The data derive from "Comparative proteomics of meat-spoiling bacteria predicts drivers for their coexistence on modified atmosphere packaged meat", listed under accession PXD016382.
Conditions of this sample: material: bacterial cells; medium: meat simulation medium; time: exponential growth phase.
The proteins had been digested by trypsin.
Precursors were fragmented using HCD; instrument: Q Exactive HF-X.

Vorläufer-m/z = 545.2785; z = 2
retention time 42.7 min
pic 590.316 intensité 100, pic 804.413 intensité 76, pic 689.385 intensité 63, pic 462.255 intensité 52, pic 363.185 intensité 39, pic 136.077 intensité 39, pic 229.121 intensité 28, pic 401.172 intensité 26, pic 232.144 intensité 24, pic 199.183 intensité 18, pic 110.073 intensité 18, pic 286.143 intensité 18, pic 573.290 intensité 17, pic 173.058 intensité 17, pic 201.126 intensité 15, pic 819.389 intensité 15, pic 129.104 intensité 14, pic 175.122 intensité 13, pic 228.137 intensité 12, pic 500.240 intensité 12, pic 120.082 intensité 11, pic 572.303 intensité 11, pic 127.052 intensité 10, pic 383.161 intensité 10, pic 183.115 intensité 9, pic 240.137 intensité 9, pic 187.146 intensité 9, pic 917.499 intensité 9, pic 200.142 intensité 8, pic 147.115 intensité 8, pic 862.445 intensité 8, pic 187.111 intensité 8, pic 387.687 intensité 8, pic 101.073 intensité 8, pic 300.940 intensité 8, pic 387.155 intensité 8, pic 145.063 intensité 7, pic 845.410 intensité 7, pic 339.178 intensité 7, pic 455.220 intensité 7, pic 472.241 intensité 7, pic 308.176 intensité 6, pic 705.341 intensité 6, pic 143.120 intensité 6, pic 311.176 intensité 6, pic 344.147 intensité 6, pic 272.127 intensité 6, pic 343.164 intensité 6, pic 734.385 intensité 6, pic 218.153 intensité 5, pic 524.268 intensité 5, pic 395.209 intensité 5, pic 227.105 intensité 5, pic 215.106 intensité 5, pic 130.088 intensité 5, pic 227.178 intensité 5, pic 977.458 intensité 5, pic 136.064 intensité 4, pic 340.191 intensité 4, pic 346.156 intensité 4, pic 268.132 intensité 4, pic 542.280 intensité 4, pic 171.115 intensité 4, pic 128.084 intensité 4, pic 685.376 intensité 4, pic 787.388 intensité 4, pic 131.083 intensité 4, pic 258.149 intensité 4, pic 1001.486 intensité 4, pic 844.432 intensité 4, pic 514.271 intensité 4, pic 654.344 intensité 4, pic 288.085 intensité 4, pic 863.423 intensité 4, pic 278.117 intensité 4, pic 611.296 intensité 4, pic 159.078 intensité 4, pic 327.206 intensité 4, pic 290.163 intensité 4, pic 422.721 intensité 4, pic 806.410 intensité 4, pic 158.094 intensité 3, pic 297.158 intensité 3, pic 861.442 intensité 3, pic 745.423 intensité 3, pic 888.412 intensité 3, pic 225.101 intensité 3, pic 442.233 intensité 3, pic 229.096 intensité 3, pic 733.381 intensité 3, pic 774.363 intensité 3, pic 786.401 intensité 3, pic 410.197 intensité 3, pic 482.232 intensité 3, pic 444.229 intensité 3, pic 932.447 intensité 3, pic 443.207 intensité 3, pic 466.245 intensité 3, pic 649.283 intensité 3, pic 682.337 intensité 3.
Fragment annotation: 101.073: immonium Q, 145.063: a2, 158.094: y1-NH3, 173.058: b2, 175.122: y1, 187.111: int DV-CO, 200.142: int VQ-CO, 201.126: int DL-CO, 215.106: int DV, 228.137: int VQ, 229.121: int DL, 232.144: y2, 258.149: a3, 268.132: b3-H2O, 286.143: b3, 327.206: int VQV, 343.164: int DVQ, 344.147: int DLD, 346.156: y3-NH3, 363.185: y3, 383.161: b4-H2O, 401.172: b4, 442.233: int DVQV, 462.255: y4, 482.232: b5-H2O, 500.240: b5, 573.290: y5-NH3, 590.316: y5, 689.385: y6, 786.401: y7-H2O, 787.388: y7-NH3, 804.413: y7, 917.499: y8
Best candidate: GDLDVQVMGR 99%
Precursor error: +12.8 ppm | Intensity explained: 59% | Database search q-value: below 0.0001 | Order not shown by the fragments: G1-D2